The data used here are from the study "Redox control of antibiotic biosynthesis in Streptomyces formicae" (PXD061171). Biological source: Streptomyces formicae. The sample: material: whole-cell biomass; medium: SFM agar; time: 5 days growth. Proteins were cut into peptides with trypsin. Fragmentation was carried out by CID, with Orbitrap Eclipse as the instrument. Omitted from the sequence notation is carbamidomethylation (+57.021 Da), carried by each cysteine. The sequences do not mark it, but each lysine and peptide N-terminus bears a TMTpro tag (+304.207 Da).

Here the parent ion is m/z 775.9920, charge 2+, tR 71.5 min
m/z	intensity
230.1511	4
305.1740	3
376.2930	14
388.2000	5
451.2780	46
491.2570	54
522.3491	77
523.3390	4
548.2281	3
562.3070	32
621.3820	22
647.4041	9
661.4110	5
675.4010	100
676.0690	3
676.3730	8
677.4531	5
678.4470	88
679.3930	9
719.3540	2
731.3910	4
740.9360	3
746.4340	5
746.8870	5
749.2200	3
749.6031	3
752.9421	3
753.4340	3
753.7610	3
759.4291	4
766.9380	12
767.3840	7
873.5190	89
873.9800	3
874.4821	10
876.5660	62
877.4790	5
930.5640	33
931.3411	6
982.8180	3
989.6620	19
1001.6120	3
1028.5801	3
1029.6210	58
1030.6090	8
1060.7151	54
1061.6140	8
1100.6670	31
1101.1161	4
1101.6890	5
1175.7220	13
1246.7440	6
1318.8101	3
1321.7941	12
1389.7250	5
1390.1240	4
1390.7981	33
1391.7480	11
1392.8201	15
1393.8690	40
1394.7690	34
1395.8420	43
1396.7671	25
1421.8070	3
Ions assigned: y2 (522.3491) | y4 (678.4470) | y6 (876.5660) | y7 (989.6620) | y8 (1060.7151) | y9 (1175.7220) | b2 (491.2570) | b3 (562.3070) | b4 (675.4010) | b6 (873.5190) | b7 (930.5640) | b8 (1029.6210) | b9 (1100.6670) | y4-NH3 (661.4110) | a4 (647.4041) | a8 (1001.6120) | b8 M+1 (1030.6090) | b9 M+1 (1101.6890)
Peptide matches: {"ADAIVVGVAK": 0.99}
Modified residues: only the fixed ones | Formula: C58[13C]14H125N13[15N]4O19 | Theoretical neutral mass: 1549.9689 Da | Matched intensity: 62% | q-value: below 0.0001 | Species: Streptomyces formicae | Precursor neutral mass: 1549.969 Da | Residues whose order the peaks leave open: none